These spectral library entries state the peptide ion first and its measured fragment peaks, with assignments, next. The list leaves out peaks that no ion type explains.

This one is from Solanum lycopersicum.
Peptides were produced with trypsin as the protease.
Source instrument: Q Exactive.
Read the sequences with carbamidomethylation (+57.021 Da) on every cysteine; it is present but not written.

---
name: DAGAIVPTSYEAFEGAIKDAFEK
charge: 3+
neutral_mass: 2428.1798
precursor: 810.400
masses: [120.08,129.10,147.11,159.08,187.07,199.11,242.15,244.09,258.15,268.13,276.16,286.14,287.14,315.13,400.22,423.22,428.21,494.26,578.24,609.29,649.28,737.38,850.47,852.91,903.44,921.51,942.96,951.96,978.52,1001.49,1107.57,1254.64,1325.67,1454.72,1617.77]
heights: [7,6,6,15,22,6,14,82,7,10,6,9,10,100,6,7,28,10,9,8,8,10,6,9,8,6,6,59,25,17,16,22,18,13,6]
assignment: ["imm. F","y1-18","y1","a2","b2","internal PT","internal GAI","b3","y2-18","internal PTS-18","y2","internal PTS","a4","b4","a5","y3","b5","y4","internal PTSYE","y5","internal PTSYEA","y6","y7","y15^2","y16^2","y8","y17-18^2","y17^2","y9","y18^2","y10","y11","y12","y13","y14"]
Confidence: high, 99%

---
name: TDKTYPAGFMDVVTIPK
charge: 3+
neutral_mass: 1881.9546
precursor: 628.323
masses: [120.08,129.10,130.09,136.08,147.11,169.10,173.13,187.14,201.12,215.14,226.15,244.17,415.22,458.30,557.36,591.28,771.46,816.39,834.39,902.49,981.47]
heights: [100,30,12,34,18,8,13,20,16,23,12,91,13,8,16,7,26,7,24,7,13]
assignment: ["imm. F","y1-18","y1-17","imm. Y","y1","internal PA","internal VT-28","internal TI-28","internal VT","internal TI","y2-18","y2","internal DVVT","y4","y5","b5-18","y7","b8-18","b8","y8","b9"]
Confidence: high, 99%

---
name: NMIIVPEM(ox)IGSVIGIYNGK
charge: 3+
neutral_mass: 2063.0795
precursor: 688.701
masses: [129.10,136.08,147.11,199.11,199.18,204.13,218.10,227.10,227.18,246.09,318.18,359.17,374.14,472.26,481.24,487.22,651.35,747.39,764.43,950.53,1007.55,1120.64]
heights: [17,32,10,11,11,19,66,20,14,100,33,98,81,41,56,16,100,36,60,14,54,12]
assignment: ["y1-18","imm. Y","y1","internal PE-28","internal II-28","y2","a2","internal PE","internal II","b2","y3","b3","internal PEM(ox)","b4","y4","internal PEM(ox)I","y6","y14^2","y7","y9","y10","y11"]
Confidence: high, 99%